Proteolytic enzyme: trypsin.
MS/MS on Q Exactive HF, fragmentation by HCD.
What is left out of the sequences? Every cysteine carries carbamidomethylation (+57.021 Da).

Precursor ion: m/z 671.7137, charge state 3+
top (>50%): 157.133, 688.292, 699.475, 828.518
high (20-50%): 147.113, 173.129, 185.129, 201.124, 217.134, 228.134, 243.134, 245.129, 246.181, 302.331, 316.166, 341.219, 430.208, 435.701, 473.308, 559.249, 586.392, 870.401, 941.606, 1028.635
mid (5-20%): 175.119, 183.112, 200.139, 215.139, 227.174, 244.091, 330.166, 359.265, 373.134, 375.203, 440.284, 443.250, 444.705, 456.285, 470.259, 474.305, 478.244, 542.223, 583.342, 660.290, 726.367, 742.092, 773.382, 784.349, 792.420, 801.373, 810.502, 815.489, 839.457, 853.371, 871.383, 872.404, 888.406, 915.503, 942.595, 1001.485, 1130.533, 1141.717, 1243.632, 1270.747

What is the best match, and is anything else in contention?
AIPFANEELSLELLNLVK (confidence 99%)

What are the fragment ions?
147.11 -> y1, 157.13 -> a2, 173.13 -> int. LS-CO, 183.11 -> int. LS-H2O, 185.13 -> b2, 200.14 -> int. LN-CO, 201.12 -> int. LS, 215.14 -> int. EL-CO, 217.13 -> int. PF-CO, 227.17 -> int. LL, 228.13 -> int. LN, 243.13 -> int. EL, 244.09 -> int. NE, 245.13 -> int. PF, 246.18 -> y2, 316.17 -> int. PFA, 330.17 -> int. ELS, 341.22 -> int. LLN, 359.27 -> y3, 373.13 -> int. NEE, 430.21 -> int. PFAN, 440.28 -> int. LNLV, 443.25 -> int. ELSL, 456.29 -> y4-NH3, 470.26 -> int. ELLN, 473.31 -> y4, 559.25 -> int. PFANE, 586.39 -> y5, 688.29 -> int. PFANEE, 699.48 -> y6, 810.50 -> y7-H2O, 828.52 -> y7, 941.61 -> y8, 1028.64 -> y9, 1141.72 -> y10

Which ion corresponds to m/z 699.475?
Ion y6 is the peak at m/z 699.475: the last 6 residues (LLNLVK), charge 1+.

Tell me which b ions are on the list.
b2.

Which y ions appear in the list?
y1, y2, y3, y4, y5, y6, y7, y8, y9 and y10.

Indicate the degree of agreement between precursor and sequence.
Error -0.1 ppm vs. calculated m/z 671.7137.